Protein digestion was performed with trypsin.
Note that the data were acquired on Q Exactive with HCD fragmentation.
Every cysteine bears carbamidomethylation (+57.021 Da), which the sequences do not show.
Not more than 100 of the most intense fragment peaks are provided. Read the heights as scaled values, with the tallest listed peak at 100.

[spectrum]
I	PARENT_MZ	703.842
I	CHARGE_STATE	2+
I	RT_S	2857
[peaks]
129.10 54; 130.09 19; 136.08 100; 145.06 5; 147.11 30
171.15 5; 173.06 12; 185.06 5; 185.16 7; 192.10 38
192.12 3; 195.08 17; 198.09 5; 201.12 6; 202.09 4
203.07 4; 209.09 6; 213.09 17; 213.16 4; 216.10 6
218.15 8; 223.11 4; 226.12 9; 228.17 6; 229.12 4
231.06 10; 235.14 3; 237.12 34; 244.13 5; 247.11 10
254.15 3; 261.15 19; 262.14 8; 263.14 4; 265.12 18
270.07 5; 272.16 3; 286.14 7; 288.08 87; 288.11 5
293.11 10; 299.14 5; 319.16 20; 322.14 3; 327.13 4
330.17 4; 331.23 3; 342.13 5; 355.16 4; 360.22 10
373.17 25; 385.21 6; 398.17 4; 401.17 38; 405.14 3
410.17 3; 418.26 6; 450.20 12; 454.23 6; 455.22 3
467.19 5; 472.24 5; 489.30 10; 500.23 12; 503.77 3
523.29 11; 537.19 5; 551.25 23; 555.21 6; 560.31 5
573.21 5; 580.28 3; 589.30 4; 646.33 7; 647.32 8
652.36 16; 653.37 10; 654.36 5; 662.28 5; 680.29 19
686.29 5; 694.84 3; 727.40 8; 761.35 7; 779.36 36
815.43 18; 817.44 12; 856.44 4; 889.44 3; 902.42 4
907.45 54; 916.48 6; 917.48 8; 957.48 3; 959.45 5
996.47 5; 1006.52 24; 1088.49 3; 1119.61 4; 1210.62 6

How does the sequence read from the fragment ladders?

Precursor record: m/z 703.842 | charge 2+ | neutral mass 1405.669 Da.

The y ladder begins at 19.018 (water plus a proton) and is read from the C-terminus:
y1 147.11: +128.09 = K
y2 262.14: +115.03 = D
y3 319.16: +57.02 = G
y4 450.20: +131.04 = M
y5 551.25: +101.05 = T
y6 680.29: +129.04 = E
y7 779.36: +99.07 = V
y8 907.45: +128.09 = K
y9 1006.52: +99.07 = V
y10 1119.61: +113.09 = L/I
Delta (MH+ - last y): 287.07 = a gap (residues unknown)

b-ion ladder, read starting at the N-terminus, from a single proton (1.007):
b2 173.06: +172.05 = perhaps D + G (order unknown)
b3 288.08: +115.02 = D
b4 401.17: +113.09 = L/I
b5 500.23: +99.06 = V
b7 727.40: +227.17 = perhaps K + V (order unknown)
b8 856.44: +129.04 = E

What the steps support is [172.05 Da]DLVKVETMGDK; they leave the rest open. Leu and Ile weigh the same, so both are written L.

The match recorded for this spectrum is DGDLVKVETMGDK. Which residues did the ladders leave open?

172.05 Da is DG, whose residues add up to 172.048.
The peptide's calculated mass is 1405.676 Da.

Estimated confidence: confident
Marked peaks: 129.10 y1-H2O, 130.09 y1-NH3, 145.06 a2, 147.11 y1, 173.06 b2, 185.16 int LV-CO, 201.12 int DL-CO, 213.16 int LV, 228.17 int VK, 229.12 int DL, 244.13 y2-H2O, 262.14 y2, 270.07 b3-H2O, 286.14 int GDL, 288.08 b3, 319.16 y3, 330.17 int VET, 373.17 a4, 385.21 int GDLV, 401.17 b4, 405.14 int TMGD, 450.20 y4, 454.23 y8^2+, 472.24 a5, 500.23 b5, 503.77 y9^2+, 551.25 y5, 560.31 y10^2+, 646.33 y12^2+, 662.28 y6-H2O, 680.29 y6, 694.84 precursor-H2O^2+, 727.40 b7, 761.35 y7-H2O, 779.36 y7, 856.44 b8, 889.44 y8-H2O, 907.45 y8, 1006.52 y9, 1119.61 y10